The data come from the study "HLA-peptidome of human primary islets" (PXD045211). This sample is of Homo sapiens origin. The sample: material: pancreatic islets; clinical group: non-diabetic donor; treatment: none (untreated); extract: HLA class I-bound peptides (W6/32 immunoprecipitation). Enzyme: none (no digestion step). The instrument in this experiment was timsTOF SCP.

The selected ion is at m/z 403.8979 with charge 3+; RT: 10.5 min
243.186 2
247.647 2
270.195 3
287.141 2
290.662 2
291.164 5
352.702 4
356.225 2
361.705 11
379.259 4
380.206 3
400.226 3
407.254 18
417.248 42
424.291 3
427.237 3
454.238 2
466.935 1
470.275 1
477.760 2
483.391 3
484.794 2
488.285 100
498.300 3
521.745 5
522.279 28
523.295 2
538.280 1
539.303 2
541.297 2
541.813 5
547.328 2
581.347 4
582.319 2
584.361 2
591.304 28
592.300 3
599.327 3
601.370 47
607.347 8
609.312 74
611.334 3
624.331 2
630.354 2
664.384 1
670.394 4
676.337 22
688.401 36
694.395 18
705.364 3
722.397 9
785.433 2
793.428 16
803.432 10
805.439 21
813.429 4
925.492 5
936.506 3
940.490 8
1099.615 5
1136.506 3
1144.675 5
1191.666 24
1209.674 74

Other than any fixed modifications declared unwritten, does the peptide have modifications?
No, nothing to report.

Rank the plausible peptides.
RLHDSLAIER
Confidence: 0.99

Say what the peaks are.
270.195 -> b2, 287.141 -> y2-NH3, 352.702 -> b6-H2O++, 361.705 -> b6++, 379.259 -> a3, 400.226 -> y3-NH3, 407.254 -> b3, 417.248 -> y3, 470.275 -> y4-H2O, 488.285 -> y4, 522.279 -> b4, 591.304 -> b5-H2O, 592.300 -> b5-H2O isotope, 601.370 -> y5, 609.312 -> b5, 670.394 -> y6-H2O, 688.401 -> y6, 694.395 -> a6, 705.364 -> b6-NH3, 722.397 -> b6, 793.428 -> b7, 803.432 -> y7, 940.490 -> y8, 1209.674 -> precursor

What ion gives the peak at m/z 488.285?
The m/z 488.285 peak is y4, meaning the last 4 residues (AIER), charge 1+.